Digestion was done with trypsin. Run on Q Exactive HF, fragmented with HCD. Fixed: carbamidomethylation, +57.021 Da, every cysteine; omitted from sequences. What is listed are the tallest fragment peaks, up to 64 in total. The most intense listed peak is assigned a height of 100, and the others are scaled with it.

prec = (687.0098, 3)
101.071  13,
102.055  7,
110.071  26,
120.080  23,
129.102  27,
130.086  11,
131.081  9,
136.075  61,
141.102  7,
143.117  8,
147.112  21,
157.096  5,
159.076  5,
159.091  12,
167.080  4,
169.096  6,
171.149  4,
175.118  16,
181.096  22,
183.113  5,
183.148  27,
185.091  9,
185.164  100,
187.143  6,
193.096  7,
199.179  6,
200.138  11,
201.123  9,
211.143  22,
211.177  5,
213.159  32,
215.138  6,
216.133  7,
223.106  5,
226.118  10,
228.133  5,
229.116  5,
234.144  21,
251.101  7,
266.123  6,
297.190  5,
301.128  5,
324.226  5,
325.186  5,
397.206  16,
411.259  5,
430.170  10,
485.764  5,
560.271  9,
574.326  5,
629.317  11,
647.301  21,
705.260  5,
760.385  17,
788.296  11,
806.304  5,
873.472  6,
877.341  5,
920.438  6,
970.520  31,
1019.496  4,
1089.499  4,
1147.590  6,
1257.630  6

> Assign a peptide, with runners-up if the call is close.
LVEYHQM[Oxidation]TAPLISYYSK
Certainty: 0.99

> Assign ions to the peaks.
101.07 -> Q immonium | 102.06 -> E immonium | 110.07 -> H immonium | 129.10 -> y_1-H2O | 130.09 -> y_1-NH3 | 136.08 -> Y immonium | 141.10 -> AP-CO internal | 147.11 -> y_1 | 169.10 -> AP internal | 183.11 -> IS-H2O internal | 183.15 -> PL-CO internal | 185.16 -> a_2 | 201.12 -> IS internal | 211.14 -> PL internal | 213.16 -> b_2 | 216.13 -> y_2-H2O | 223.11 -> SY-CO internal | 229.12 -> VE internal | 234.14 -> y_2 | 251.10 -> SY internal | 266.12 -> HQ internal | 301.13 -> YH internal | 324.23 -> PLI internal | 397.21 -> y_3 | 411.26 -> PLIS internal | 430.17 -> EYH internal | 485.76 -> y_8 2+ | 560.27 -> y_4 | 574.33 -> PLISY internal | 647.30 -> y_5 | 760.39 -> y_6 | 873.47 -> y_7 | 970.52 -> y_8 | 1089.50 -> b_9